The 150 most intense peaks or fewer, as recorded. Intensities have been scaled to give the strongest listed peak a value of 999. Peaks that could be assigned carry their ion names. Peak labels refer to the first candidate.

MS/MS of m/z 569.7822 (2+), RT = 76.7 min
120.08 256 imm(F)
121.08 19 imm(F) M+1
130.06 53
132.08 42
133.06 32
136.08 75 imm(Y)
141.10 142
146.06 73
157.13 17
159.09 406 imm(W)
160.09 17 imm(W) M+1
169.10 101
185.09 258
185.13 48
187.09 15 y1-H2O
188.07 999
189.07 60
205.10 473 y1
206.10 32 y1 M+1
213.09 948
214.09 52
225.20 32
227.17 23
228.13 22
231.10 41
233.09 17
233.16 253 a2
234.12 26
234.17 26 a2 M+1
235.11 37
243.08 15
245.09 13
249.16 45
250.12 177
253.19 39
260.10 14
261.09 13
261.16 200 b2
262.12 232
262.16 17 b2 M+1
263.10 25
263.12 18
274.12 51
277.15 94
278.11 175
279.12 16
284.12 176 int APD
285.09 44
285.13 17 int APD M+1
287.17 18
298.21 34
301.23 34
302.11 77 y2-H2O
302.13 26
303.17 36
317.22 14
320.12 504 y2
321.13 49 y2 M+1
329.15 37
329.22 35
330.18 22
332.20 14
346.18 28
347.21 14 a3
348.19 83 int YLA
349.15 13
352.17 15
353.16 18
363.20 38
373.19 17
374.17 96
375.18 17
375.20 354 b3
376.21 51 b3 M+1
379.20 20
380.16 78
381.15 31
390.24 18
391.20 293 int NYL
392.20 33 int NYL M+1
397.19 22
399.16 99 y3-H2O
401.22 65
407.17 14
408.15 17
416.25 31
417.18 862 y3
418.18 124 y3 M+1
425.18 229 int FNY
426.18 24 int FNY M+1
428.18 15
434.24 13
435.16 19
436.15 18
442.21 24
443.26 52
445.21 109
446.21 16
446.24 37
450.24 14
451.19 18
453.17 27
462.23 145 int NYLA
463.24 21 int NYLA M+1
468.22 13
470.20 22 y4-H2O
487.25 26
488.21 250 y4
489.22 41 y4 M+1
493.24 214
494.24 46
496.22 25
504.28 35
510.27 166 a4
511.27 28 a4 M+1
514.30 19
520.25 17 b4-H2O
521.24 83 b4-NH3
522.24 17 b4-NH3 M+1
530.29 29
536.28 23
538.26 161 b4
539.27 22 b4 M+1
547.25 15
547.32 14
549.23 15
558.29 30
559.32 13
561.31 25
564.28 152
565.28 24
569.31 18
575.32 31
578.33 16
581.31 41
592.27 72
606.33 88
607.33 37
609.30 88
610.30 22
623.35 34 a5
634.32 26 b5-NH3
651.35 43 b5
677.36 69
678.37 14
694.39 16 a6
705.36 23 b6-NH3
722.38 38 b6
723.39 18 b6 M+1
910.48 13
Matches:
1) LFNYLAPDW [near certain]
Calculated monoisotopic mass: 1137.5495 Da; Intensity explained: 48%; Cleavages seen: 7 of 8; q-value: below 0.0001; Order not fixed by the main ion series: L1-F2

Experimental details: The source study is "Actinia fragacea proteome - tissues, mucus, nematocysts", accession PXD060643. Source species: Actinia fragacea. The sample: material: nematocysts; extract: SDT buffer protein extract, trypsin digest. For digestion, trypsin was used. Acquisition instrument: Q Exactive HF.